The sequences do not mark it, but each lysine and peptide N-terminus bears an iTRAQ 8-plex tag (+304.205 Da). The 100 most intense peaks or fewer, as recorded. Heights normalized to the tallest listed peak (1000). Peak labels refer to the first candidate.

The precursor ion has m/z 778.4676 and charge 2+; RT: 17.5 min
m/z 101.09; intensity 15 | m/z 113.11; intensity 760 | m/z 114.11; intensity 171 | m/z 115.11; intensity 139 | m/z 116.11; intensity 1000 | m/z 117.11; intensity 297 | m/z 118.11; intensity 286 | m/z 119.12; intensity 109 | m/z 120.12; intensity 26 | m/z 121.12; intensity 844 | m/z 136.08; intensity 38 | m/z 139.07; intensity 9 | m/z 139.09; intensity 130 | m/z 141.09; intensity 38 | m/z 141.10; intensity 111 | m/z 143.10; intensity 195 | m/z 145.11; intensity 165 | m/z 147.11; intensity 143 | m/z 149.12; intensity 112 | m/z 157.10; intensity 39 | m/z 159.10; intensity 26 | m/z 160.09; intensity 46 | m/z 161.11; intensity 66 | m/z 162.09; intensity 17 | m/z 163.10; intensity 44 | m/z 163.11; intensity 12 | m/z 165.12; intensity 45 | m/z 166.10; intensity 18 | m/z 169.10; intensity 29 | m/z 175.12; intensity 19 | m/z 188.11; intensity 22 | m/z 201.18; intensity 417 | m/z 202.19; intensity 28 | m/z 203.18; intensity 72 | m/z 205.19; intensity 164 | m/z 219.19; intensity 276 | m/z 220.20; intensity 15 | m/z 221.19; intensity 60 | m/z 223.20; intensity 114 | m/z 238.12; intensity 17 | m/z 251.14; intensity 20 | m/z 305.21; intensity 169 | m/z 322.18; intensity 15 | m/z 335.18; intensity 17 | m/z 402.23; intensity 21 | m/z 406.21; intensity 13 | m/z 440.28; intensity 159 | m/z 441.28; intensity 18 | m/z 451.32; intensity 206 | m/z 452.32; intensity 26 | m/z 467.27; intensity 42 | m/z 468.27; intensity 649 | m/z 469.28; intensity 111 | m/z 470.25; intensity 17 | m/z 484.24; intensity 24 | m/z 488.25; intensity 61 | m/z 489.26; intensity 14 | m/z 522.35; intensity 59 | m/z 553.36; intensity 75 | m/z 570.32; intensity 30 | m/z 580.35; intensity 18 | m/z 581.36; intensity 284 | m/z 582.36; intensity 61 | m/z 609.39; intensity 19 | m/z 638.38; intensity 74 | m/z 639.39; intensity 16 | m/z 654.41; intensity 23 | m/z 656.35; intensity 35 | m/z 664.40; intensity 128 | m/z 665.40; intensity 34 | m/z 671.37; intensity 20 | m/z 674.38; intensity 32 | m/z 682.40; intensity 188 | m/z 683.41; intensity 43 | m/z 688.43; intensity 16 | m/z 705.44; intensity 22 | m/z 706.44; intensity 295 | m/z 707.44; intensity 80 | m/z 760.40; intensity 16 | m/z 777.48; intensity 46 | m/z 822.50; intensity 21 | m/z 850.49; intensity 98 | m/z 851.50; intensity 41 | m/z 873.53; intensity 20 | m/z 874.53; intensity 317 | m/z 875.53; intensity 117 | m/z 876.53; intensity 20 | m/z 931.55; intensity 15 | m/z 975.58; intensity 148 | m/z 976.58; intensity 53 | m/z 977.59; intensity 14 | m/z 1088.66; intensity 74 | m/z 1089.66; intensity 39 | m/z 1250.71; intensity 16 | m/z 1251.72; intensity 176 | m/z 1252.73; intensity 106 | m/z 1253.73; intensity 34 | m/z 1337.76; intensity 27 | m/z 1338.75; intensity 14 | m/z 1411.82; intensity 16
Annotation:
* 451.32 = y1 +K
* 522.35 = y2 +A
* 609.39 = y3 +S
* 706.44 = y4 +P
* 874.53 = y6 +PA
* 975.58 = y7 +T
* 1088.66 = y8 +I
* 468.27 = b1 +Y
* 581.36 = b2 +I
* 682.40 = b3 +T
* 850.49 = b5 +PA
* 688.43 = y4-H2O
* 664.40 = b3-H2O
* 440.28 = a1
* 553.36 = a2
* 654.41 = a3
* 822.50 = a5
* 141.10 = int PA-CO
* 169.10 = int PA
* 136.08 = imm. Y
* 305.21 = whole tag
* 113.11 = reporter
* 114.11 = reporter
* 115.11 = reporter
* 116.11 = reporter
* 117.11 = reporter
* 118.11 = reporter
* 119.12 = reporter
* 120.12 = reporter
* 121.12 = reporter
* 441.28 = a1 iso1
* 452.32 = y1 iso1
* 469.28 = b1 iso1
* 582.36 = b2 iso1
* 665.40 = b3-H2O iso1
* 683.41 = b3 iso1
* 707.44 = y4 iso1
* 851.50 = b5 iso1
* 875.53 = y6 iso1
* 876.53 = y6 iso2
* 976.58 = y7 iso1
* 977.59 = y7 iso2
* 1089.66 = y8 iso1
Likeliest peptide: YITPAPSAK, 99%
PTMs: only the fixed ones
Formula: C58[13C]14H118N16[15N]2O19
Monoisotopic mass: 1554.9231 Da
Mass error: -1.6 ppm
Matched intensity: 69%
Cleavages seen: 7 of 8
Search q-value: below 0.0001
Precursor neutral mass: 1554.921 Da
Stretches of unproven order: P4-A5

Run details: The sample was prepared from Acanthochromis polyacanthus. Sample conditions: material: whole brain; time: juvenile, 5 weeks old; extract: protein, tryptic peptides, SCX fractionated; mixed channels: control and elevated CO2 (short-term, long-term, inter-generational) for sensitive and tolerant parental phenotypes. Proteins were cut into peptides with trypsin. Acquisition instrument: Q Exactive HF.